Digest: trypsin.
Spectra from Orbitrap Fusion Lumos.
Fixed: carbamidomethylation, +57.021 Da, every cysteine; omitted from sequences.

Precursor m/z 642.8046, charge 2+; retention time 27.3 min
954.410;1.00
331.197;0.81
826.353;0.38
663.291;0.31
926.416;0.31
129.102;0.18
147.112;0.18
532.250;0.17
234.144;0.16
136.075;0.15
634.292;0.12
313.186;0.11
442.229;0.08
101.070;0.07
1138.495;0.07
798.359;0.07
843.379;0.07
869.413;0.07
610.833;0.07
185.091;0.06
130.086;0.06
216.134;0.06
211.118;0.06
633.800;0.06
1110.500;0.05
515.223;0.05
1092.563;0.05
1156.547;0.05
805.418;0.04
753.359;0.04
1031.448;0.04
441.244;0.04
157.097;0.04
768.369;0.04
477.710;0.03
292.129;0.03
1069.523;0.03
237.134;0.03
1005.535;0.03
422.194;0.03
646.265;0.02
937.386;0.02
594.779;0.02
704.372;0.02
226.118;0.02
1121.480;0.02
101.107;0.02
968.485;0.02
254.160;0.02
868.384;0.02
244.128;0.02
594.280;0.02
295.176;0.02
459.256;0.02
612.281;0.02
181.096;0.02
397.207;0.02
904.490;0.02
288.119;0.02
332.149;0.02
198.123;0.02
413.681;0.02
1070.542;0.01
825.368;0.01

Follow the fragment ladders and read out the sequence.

Charge 2+ and m/z 642.8046 put the neutral mass of the precursor at 1283.595 Da.

The y-ion series, read from the C-terminus, with a start of 19.018 (water plus a proton):
y1 147.112: +128.094 = K
y2 234.144: +87.032 = S
y3 331.197: +97.053 = P
y4 459.256: +128.059 = Q
y6 753.359: +294.103 = a mass that would fit F + M(+15.99), or M + Y
y7 868.384: +115.025 = D
y8 1031.448: +163.064 = Y
The last y ion falls 253.15 short of MH+, which corresponds to a mass that would fit P + R

b ions read from the N-terminal end; the starting point is a proton (1.007):
b2 254.160: +253.153 = a mass that would fit P + R
b4 532.250: +278.090 = a mass that would fit D + Y, or F + M, or M + M(+15.99)
b5 663.291: +131.041 = M
b6 826.353: +163.062 = Y
b7 954.410: +128.057 = Q
b9 1138.495: +184.085 = a mass that would fit P + S
The last b ion falls 128.10 short of MH+ minus water, which corresponds to K

These steps get as far as <gap 253.153>YDMYQPSK, leaving the gaps open.

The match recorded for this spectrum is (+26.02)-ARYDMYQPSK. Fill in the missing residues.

- (+26.02)-AR: calculated 253.154, observed 253.153
The whole peptide comes to 1283.597 Da, against 1283.595 measured.

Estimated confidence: 0.90
Peak assignments: 147.112 (y1); 234.144 (y2); 331.197 (y3); 459.256 (y4); 753.359 (y6); 868.384 (y7); 1031.448 (y8); 594.280 (y9++); 254.160 (b2); 532.250 (b4); 663.291 (b5); 332.149 (b5++); 826.353 (b6); 413.681 (b6++); 954.410 (b7); 477.710 (b7++); 1138.495 (b9); 129.102 (y1-H2O); 130.086 (y1-NH3); 216.134 (y2-H2O); 313.186 (y3-H2O); 441.244 (y4-H2O); 442.229 (y4-NH3); 237.134 (b2-NH3); 515.223 (b4-NH3); 646.265 (b5-NH3); 937.386 (b7-NH3); 798.359 (a6); 926.416 (a7); 1110.500 (a9); 633.800 (parent-H2O++); 634.292 (parent-NH3++); 157.097 (internal PS-CO); 185.091 (internal PS); 198.123 (internal QP-CO); 226.118 (internal QP); 292.129 (internal YQ); 101.070 (immonium Q); 101.107 (immonium K); 136.075 (immonium Y); 594.779 (y9++ M+1)